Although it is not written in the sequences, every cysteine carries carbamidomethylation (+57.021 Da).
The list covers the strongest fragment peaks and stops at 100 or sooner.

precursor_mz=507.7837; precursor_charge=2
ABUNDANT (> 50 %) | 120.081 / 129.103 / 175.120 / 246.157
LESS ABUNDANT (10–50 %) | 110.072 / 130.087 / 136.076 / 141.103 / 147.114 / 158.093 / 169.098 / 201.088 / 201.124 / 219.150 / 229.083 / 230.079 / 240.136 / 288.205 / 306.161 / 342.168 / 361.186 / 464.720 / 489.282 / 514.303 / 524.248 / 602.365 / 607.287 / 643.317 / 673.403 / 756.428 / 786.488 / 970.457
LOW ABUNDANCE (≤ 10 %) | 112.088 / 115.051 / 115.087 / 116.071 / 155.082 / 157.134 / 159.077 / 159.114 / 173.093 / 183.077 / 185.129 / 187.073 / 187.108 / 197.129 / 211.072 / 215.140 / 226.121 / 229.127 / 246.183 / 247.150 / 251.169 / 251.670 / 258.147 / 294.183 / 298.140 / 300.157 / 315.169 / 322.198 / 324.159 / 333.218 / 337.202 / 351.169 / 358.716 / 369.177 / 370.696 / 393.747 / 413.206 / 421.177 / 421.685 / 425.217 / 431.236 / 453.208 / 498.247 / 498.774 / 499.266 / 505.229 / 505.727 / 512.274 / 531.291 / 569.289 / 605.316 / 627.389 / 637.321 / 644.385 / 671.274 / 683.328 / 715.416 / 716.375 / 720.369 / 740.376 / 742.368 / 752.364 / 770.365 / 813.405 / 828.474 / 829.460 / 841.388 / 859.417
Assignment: [Acetyl]-GELALKDAR - 0.80
Annotation:
imm(R-NH3)	112.088
y1-NH3	158.093
y1	175.120
a2	201.088
b2-H2O	211.072
b2	229.083
y2	246.157
int. KDA	315.169
b3-H2O	324.159
y6^2	337.202
b3	342.168
y3	361.186
y7^2	393.747
b4	413.206
y4	489.282
y5	602.365
y6	673.403
y7	786.488

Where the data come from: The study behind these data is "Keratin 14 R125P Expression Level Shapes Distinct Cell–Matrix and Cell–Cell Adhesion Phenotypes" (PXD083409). The sample was taken from Homo sapiens. Conditions of this sample: material: integrin adhesion complexes from keratinocytes; time: 72 h culture; extract: DTBP-crosslinked integrin adhesion complex isolation, in-gel trypsin digestion. The proteins underwent trypsin digestion. The mass spectrometer used for acquisition was Q Exactive HF.